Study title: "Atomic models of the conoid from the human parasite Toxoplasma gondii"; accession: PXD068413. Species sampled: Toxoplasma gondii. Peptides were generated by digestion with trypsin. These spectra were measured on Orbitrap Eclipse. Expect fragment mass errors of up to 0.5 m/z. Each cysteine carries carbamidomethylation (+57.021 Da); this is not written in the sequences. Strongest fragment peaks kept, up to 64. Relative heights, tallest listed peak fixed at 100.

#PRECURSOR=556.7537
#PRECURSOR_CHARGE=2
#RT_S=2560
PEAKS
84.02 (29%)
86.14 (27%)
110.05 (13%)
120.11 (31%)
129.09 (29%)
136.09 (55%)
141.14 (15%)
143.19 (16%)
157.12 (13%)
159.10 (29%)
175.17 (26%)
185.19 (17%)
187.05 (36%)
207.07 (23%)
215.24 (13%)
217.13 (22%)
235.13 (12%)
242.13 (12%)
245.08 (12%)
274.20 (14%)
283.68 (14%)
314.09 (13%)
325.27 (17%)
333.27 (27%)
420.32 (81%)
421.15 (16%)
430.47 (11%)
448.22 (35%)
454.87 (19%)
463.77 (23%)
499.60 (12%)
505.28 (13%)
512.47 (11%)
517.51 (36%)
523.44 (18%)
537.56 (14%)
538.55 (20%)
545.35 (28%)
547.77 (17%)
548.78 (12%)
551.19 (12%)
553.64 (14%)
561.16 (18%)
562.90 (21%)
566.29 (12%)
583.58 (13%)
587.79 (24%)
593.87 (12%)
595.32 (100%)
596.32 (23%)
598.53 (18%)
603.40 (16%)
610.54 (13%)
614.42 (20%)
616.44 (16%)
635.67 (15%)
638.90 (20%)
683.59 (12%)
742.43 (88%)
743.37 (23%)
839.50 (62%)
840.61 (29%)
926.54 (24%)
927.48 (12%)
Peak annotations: y1 +R = 175.17, y3 +SA = 333.27, y4 +D = 448.22, y5 +F = 595.32, y6 +F = 742.43, y7 +P = 839.50, y7++ = 420.32, y8 +S = 926.54, y8++ = 463.77, b2 +AD = 187.05, b3 +S = 274.20, y1-H2O = 157.12, a2 = 159.10, precursor-H2O++ = 547.77, Imm-F = 120.11, y5 iso1 = 596.32, y6 iso1 = 743.37, y7 iso1 = 840.61, y8 iso1 = 927.48
Candidate peptides:
* ADSPFFDSAR (prob. 99%)
Mods: none
Theoretical neutral mass: 1111.4934 Da
Share of listed intensity explained: 46%
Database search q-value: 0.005
Protein match: Vacuolar proton translocating ATPase subunit, putative (TGME49_290720, S8F3H5)
Measured neutral mass: 1111.493 Da
Stretches of unproven order: A1-D2, S8-A9